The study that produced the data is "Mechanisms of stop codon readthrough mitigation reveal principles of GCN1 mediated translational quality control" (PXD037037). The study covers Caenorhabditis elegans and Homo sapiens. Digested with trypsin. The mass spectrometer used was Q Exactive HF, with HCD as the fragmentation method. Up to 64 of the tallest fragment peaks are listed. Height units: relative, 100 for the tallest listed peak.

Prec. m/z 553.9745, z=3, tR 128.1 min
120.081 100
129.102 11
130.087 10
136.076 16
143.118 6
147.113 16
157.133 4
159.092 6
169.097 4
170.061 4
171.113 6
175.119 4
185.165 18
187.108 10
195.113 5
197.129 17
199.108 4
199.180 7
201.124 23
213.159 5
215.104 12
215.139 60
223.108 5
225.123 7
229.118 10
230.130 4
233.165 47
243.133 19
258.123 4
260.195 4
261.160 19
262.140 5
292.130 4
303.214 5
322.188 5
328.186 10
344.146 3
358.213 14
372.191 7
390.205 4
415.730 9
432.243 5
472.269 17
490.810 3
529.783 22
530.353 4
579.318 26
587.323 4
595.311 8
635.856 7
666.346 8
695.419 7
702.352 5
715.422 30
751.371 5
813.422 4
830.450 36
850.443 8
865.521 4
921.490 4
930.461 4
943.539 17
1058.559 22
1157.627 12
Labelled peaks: imm(F) (120.081), y1-H2O (129.102), y1-NH3 (130.087), y1 (147.113), int(IV-CO) (185.165), int(VD-CO) (187.108), int(DI-CO) (201.124), int(IV) (213.159), int(VD) (215.104), a2 (215.139), b2-H2O (225.123), int(DI) (229.118), int(LF-CO) (233.165), b2 (243.133), int(LF) (261.160), y2 (303.214), int(IVD) (328.186), int(DID) (344.146), y6++ (358.213), b3-H2O (372.191), b3 (390.205), y7++ (415.730), y8++ (472.269), y9++ (529.783), y10++ (579.318), y11++ (635.856), y6 (715.422), y7-NH3 (813.422), y8 (943.539), y9 (1058.559), y10 (1157.627)
Peptide: ELFIVDIDGQNLRK [confident]
Modified residues: none | Molecular formula: C74H122N20O23 | Error: +1.5 ppm | Backbone bonds with an ion: 9 of 13 | From protein: Protein TolB (tag-10, G5EG67) | Observed mass: 1658.902 Da | Peptide ends: one end was not made by the enzyme | Residues the ladder does not order: E1-L2, G9-L12